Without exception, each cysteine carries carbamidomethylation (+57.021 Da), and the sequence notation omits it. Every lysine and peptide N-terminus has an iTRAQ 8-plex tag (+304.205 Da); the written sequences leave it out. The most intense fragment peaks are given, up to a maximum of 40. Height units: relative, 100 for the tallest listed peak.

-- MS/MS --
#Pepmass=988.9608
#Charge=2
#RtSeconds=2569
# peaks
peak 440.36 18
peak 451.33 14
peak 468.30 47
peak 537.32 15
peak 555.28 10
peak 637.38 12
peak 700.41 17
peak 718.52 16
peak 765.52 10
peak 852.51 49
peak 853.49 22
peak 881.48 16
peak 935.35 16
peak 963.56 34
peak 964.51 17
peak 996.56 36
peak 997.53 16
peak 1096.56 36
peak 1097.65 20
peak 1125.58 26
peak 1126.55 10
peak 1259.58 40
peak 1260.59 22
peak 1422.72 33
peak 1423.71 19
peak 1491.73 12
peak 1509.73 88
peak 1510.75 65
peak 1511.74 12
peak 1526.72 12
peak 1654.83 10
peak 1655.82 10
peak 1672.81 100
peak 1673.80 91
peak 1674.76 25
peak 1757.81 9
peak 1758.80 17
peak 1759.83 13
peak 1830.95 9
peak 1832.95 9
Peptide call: YSYYDESQGEIYR
Probability correct: 99%
Formula: C82[13C]7H125N20[15N]O30
Calculated monoisotopic mass: 1975.9106 Da
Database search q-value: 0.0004
What each peak is: 440.36 -> a1; 451.33 -> y3; 468.30 -> b1; 537.32 -> b2-H2O; 555.28 -> b2; 637.38 -> y5; 700.41 -> b3-H2O; 718.52 -> b3; 765.52 -> y6; 852.51 -> y7; 881.48 -> b4; 996.56 -> b5; 997.53 -> b5 M+1; 1096.56 -> y9; 1097.65 -> y9 M+1; 1125.58 -> b6; 1126.55 -> b6 M+1; 1259.58 -> y10; 1260.59 -> y10 M+1; 1422.72 -> y11; 1423.71 -> y11 M+1; 1491.73 -> y12-H2O; 1509.73 -> y12; 1510.75 -> y12 M+1; 1526.72 -> b10

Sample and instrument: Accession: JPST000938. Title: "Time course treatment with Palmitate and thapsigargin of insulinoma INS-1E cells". Organism(s): Rattus rattus. Sample details: material: INS-1E insulinoma cells; strain: INS-1E. The peptides come from proteins digested with trypsin. Fragmentation by CID; spectra measured on LTQ Orbitrap Velos. Fragments were measured at unit resolution, so match them within 0.5 m/z.